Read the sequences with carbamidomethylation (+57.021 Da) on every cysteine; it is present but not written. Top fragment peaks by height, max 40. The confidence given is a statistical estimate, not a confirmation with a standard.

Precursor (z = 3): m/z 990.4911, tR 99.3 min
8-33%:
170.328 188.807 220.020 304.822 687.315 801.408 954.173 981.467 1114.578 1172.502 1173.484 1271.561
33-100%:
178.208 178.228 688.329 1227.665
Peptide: HAWCGGNFLEVTEQILAK(+114.04)IPSENNK (prob. 90%)
Modified residues: a diglycine remnant of ubiquitin on K18
Formula: C130H201N37O41S
Calculated monoisotopic mass: 2968.4501 Da
Precursor mass error: +0.4 ppm
Bonds covered: 6 of 24
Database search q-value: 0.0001
Organism: Homo sapiens
Measured neutral mass: 2968.451 Da
Labelled peaks: 688.329 y6; 801.408 y7; 1114.578 y9; 1227.665 y10; 1172.502 b10; 1271.561 b11

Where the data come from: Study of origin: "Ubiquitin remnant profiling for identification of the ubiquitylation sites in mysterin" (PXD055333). Source species: Homo sapiens. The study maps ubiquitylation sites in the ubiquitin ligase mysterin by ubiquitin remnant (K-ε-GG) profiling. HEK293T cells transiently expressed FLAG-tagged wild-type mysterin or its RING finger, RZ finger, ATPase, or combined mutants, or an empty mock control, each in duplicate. Conditions of this sample: strain: HEK293T; material: cells; genotype: mysterin RZ finger mutant (H4509A) overexpression; extract: K-ε-GG ubiquitin remnant peptide enrichment. Digestion: trypsin. MS instrument: Orbitrap Fusion Lumos | fragmentation: HCD.